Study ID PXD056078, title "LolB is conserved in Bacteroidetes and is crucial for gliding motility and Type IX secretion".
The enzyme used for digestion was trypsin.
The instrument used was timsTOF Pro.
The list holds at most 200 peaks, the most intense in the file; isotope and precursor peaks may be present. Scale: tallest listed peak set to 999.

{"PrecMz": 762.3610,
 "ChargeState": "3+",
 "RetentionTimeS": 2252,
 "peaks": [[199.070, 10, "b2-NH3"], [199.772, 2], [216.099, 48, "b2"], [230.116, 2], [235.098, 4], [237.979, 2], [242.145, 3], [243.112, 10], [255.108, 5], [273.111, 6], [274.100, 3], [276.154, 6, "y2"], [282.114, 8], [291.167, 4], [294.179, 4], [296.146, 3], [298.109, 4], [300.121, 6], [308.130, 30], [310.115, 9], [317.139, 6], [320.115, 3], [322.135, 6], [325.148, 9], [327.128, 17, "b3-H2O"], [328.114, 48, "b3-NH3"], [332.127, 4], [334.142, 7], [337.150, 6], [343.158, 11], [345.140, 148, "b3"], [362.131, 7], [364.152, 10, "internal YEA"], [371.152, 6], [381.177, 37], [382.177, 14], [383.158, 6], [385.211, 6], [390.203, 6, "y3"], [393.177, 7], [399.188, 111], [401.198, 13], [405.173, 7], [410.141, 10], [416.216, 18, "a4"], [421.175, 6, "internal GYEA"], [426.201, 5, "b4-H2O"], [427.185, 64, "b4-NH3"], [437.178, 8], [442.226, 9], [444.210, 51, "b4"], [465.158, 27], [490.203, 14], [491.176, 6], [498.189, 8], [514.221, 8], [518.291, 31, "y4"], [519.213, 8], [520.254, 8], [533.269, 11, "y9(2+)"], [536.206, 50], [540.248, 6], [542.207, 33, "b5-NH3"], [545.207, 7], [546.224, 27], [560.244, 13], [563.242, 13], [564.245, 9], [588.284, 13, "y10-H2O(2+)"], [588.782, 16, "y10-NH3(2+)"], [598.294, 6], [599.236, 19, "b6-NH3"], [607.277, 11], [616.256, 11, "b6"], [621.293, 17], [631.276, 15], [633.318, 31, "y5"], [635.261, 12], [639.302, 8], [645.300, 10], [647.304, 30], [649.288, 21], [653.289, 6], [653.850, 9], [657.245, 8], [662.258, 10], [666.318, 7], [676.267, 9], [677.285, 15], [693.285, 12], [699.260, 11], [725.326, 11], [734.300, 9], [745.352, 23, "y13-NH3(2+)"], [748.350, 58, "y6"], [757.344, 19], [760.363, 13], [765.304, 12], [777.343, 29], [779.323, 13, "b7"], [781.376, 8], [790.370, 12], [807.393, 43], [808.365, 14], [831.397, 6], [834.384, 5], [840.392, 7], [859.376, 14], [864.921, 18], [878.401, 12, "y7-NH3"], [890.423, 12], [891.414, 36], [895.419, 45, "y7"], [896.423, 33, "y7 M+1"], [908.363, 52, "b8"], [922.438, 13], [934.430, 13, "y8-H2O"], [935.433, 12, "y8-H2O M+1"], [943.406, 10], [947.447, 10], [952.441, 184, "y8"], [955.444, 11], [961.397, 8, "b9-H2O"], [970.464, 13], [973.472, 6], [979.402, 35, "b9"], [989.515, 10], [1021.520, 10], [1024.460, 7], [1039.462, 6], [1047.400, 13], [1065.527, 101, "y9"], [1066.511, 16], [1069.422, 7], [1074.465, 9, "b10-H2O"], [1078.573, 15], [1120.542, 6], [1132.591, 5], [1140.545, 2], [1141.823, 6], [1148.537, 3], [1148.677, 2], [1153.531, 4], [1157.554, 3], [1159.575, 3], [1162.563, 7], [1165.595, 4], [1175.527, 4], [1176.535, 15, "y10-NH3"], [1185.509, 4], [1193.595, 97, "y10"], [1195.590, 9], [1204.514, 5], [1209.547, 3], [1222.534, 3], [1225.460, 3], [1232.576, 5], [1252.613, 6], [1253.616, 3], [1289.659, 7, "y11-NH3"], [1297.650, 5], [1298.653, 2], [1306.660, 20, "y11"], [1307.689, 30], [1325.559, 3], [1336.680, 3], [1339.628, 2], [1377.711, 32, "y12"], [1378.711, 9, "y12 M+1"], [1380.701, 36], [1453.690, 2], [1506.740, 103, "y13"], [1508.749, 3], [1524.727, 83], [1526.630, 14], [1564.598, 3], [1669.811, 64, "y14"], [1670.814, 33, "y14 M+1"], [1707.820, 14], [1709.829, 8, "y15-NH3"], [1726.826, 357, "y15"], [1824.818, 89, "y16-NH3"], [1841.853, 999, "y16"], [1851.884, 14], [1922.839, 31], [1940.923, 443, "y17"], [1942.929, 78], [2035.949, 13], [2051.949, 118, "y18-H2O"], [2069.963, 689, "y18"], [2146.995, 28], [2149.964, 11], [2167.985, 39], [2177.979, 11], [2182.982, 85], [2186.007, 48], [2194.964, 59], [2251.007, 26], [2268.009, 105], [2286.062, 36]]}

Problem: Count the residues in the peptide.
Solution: The peptide is 20 residues long.

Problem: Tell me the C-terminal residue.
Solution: Lysine, K.

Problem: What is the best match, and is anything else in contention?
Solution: TNEVDGYEALQLGFDDKNEK, 0.99